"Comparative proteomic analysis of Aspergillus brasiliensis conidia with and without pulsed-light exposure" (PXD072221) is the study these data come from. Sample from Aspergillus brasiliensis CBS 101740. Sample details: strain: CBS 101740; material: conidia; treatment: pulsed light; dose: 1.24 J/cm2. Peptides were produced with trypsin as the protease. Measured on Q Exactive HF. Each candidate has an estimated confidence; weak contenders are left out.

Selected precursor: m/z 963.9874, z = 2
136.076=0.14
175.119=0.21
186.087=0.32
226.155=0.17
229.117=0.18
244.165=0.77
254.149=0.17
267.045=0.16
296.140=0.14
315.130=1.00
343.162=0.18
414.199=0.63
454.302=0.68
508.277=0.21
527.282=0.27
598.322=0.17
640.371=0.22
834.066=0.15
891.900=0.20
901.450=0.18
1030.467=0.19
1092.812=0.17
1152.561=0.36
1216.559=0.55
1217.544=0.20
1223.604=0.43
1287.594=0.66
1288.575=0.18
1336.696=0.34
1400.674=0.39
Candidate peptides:
* ANEVILAWEM(+15.99)NGEPLPK (prob. 0.99)
Mods: oxidation on M10
Precursor error: +2.4 ppm
Precursor neutral mass: 1925.960 Da
Residues the ladder does not order: A1-N2, M10-N11, G12-E13, P14-L15, P16-K17
Peak identities:
ion	m/z
b2	186.087
y2-H2O	226.155
int EV	229.117
y2	244.165
b3	315.130
int NEV	343.162
b4	414.199
y4	454.302
b5	527.282
b6	640.371
y8	901.450
y9	1030.467
y10-CH4SO	1152.561
y10	1216.559
y11-CH4SO	1223.604
b11	1287.594
y12-CH4SO	1336.696
y12	1400.674